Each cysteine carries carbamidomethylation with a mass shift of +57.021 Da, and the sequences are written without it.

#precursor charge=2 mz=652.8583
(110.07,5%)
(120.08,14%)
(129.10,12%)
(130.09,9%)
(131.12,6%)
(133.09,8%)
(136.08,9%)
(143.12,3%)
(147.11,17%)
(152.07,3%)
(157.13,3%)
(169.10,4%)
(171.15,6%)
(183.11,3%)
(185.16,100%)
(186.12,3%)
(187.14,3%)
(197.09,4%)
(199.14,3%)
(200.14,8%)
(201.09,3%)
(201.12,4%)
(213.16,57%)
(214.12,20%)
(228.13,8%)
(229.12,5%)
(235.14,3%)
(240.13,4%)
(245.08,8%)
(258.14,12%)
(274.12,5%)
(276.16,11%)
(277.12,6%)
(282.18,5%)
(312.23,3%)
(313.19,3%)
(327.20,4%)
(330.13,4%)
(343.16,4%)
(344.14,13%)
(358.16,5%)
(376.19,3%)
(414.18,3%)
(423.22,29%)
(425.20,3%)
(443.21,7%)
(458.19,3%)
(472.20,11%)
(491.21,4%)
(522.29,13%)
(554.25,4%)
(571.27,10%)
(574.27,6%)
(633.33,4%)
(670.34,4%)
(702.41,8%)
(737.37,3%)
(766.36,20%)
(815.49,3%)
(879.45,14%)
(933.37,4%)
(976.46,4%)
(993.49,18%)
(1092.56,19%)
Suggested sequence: LVVNIDEVFEK (confidence 99%)
Modified residues: none
Precursor mass error: -0.2 ppm
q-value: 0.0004
Order taken from the database: L1-V2, D6-E7
Peak assignments:
m/z 120.08: imm F
m/z 129.10: y1-18
m/z 130.09: y1-17
m/z 147.11: y1
m/z 171.15: internal VV-28
m/z 185.16: a2
m/z 186.12: internal VN-28
m/z 199.14: internal VV
m/z 200.14: internal NI-28
m/z 201.12: internal ID-28
m/z 213.16: b2
m/z 214.12: internal VN
m/z 228.13: internal NI
m/z 229.12: internal ID
m/z 245.08: internal DE
m/z 258.14: y2-18
m/z 276.16: y2
m/z 277.12: internal FE
m/z 312.23: b3
m/z 313.19: internal VVN
m/z 327.20: internal VNI
m/z 343.16: internal NID
m/z 344.14: internal DEV
m/z 358.16: internal IDE
m/z 376.19: internal EVF
m/z 423.22: y3
m/z 472.20: internal NIDE
m/z 491.21: internal DEVF
m/z 522.29: y4
m/z 633.33: y5-18
m/z 766.36: y6
m/z 879.45: y7
m/z 976.46: y8-17
m/z 993.49: y8
m/z 1092.56: y9

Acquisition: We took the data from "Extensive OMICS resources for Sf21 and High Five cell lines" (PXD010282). The study covers Spodoptera frugiperda and Trichoplusia ni. Conditions of this sample: strain: Sf21; material: cells; extract: tryptic peptides, high pH reversed-phase prefractionated; method: MaxQuant Andromeda peak list, HCD FTMS. Digestion of the proteins employed trypsin. Multiply charged fragments may be listed at their singly charged m/z, since the data were charge-deconvoluted.